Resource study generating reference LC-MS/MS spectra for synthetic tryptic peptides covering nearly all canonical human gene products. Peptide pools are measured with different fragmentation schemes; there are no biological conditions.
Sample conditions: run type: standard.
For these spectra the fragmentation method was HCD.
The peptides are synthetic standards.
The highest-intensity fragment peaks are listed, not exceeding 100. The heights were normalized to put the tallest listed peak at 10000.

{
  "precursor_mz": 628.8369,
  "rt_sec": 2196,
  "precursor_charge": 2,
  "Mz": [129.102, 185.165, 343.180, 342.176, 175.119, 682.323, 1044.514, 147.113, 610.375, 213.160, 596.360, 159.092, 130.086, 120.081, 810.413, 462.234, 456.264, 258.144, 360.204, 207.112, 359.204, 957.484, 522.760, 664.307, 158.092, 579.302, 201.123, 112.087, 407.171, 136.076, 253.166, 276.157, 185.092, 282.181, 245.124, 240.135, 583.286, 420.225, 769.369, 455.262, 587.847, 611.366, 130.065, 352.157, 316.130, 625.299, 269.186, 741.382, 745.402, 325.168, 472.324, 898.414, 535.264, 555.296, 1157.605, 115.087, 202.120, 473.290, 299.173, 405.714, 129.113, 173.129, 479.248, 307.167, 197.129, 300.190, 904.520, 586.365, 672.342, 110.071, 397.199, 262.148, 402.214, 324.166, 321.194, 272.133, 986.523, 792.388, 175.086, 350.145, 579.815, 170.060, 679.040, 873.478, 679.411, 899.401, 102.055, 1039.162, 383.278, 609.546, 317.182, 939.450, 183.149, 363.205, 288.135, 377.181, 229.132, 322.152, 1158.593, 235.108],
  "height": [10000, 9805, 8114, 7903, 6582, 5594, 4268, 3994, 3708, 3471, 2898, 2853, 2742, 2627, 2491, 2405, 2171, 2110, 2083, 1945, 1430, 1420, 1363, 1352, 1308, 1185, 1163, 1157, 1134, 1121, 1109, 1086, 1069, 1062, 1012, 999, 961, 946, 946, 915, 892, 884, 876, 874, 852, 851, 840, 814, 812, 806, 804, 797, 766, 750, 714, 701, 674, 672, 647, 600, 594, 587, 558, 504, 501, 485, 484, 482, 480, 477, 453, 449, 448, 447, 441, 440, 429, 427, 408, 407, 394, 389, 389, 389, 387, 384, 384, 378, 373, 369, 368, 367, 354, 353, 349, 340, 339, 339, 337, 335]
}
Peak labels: y1 = 147.113, y2 = 276.157, y3 = 462.234, y4 = 625.299, y5 = 682.323, y6 = 810.413, y6++ = 405.714, y7 = 957.484, y7++ = 479.248, y8 = 1044.514, y8++ = 522.760, y9 = 1157.605, y9++ = 579.302, b2 = 213.160, b3 = 300.190, y1-H2O = 129.102, y1-NH3 = 130.086, y2-H2O = 258.144, y5-H2O = 664.307, y6-NH3++ = 397.199, b3-H2O = 282.181, a2 = 185.165, internal SFK = 363.205, internal GYW = 407.171, internal SFKG = 420.225, internal KGYW = 535.264, imm E = 102.055, imm F = 120.081, imm Y = 136.076, imm W = 159.092
Possible sequences:
* VLSFKGYWEK (99%)
Modifications: none | Formula: C62H89N13O15 | Calculated monoisotopic mass: 1255.6601 Da | Precursor mass error: -0.7 ppm